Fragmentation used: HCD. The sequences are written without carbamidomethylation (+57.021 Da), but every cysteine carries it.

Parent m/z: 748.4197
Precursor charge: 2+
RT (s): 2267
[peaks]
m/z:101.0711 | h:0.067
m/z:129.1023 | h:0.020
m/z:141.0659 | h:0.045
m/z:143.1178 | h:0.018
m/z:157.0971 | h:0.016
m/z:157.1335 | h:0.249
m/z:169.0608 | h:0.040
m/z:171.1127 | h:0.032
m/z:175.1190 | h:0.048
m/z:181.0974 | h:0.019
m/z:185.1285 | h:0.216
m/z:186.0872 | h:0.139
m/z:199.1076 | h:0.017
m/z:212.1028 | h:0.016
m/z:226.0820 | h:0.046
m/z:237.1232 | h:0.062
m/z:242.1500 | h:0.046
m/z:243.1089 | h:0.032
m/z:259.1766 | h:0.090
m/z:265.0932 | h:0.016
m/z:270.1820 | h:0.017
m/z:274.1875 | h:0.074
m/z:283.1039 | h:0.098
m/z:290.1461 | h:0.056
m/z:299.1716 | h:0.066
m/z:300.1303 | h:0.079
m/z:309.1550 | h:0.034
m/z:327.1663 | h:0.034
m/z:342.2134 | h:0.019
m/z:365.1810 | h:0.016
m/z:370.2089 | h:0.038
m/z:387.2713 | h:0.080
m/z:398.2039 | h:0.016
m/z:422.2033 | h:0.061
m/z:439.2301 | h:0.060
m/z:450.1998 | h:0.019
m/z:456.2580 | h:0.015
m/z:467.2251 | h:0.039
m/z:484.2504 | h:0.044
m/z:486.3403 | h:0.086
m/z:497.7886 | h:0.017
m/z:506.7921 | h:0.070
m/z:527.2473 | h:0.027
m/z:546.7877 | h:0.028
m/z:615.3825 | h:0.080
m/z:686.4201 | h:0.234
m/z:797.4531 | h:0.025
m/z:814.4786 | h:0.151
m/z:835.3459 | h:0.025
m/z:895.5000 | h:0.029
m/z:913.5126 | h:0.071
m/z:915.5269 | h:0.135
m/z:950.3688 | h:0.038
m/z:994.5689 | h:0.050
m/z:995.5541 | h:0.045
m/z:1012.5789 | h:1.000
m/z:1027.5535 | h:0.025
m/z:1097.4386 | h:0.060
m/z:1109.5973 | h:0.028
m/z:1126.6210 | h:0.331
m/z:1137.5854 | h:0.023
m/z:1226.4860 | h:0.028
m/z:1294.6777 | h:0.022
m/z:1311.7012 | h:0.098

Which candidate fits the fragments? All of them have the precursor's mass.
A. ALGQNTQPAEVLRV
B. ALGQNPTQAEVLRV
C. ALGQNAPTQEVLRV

Answer B: ALGQNPTQAEVLRV.

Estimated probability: 0.99
Ion assignments:
imm. Q 101.0711
int LG-CO 143.1178
a2 157.1335
int LG 171.1127
int PT-H2O 181.0974
b2 185.1285
int GQ 186.0872
int PT 199.1076
int NP 212.1028
b3 242.1500
int QN 243.1089
y2 274.1875
int LGQ 299.1716
int GQN 300.1303
int PTQ-H2O 309.1550
int PTQ 327.1663
a4 342.2134
b4 370.2089
y3 387.2713
int PTQA 398.2039
a5 456.2580
b5-NH3 467.2251
b5 484.2504
y4 486.3403
y9-H2O^2 497.7886
y9^2 506.7921
int PTQAE 527.2473
y5 615.3825
y6 686.4201
y7-NH3 797.4531
y7 814.4786
y8 915.5269
y9-H2O 994.5689
y9-NH3 995.5541
y9 1012.5789
y10-NH3 1109.5973
y10 1126.6210
y12-NH3 1294.6777
y12 1311.7012